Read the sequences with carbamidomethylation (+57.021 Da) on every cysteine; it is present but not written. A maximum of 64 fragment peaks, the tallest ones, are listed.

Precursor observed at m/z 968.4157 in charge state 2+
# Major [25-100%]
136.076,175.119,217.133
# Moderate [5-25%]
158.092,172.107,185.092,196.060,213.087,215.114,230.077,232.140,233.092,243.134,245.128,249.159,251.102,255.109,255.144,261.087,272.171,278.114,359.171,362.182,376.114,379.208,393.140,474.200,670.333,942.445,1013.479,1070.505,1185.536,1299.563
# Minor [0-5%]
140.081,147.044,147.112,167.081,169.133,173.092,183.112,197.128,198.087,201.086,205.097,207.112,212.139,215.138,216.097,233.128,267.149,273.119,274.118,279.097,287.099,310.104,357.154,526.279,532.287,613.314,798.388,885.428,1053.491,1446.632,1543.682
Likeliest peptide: YNDPFNDGAGSQGSFFGR
ID confidence: 99%
PTMs: none | Molecular formula: C85H114N24O29 | Matched intensity: 75% | Residues whose order the peaks leave open: Y1-N2
Explained peaks: [(136.076, "imm(Y)"), (158.092, "y(1)-17"), (175.119, "y(1)"), (185.092, "internal DP-28"), (198.087, "internal SQ-18"), (205.097, "internal FG"), (213.087, "internal DP"), (215.114, "y(2)-17"), (216.097, "internal SQ"), (217.133, "internal PF-28"), (230.077, "internal ND"), (232.140, "y(2)"), (245.128, "internal PF"), (255.109, "internal GSQ-18"), (261.087, "b(2)-17"), (273.119, "internal GSQ"), (278.114, "b(2)"), (287.099, "internal NDG"), (359.171, "internal PFN"), (362.182, "y(3)-17"), (376.114, "b(3)-17"), (379.208, "y(3)"), (393.140, "b(3)"), (474.200, "internal NDPF"), (526.279, "y(4)"), (613.314, "y(5)"), (670.333, "y(6)"), (798.388, "y(7)"), (885.428, "y(8)"), (942.445, "y(9)"), (1013.479, "y(10)"), (1053.491, "y(11)-17"), (1070.505, "y(11)"), (1185.536, "y(12)"), (1299.563, "y(13)"), (1446.632, "y(14)"), (1543.682, "y(15)")]

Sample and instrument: The protease used was trypsin. Fragmented using HCD.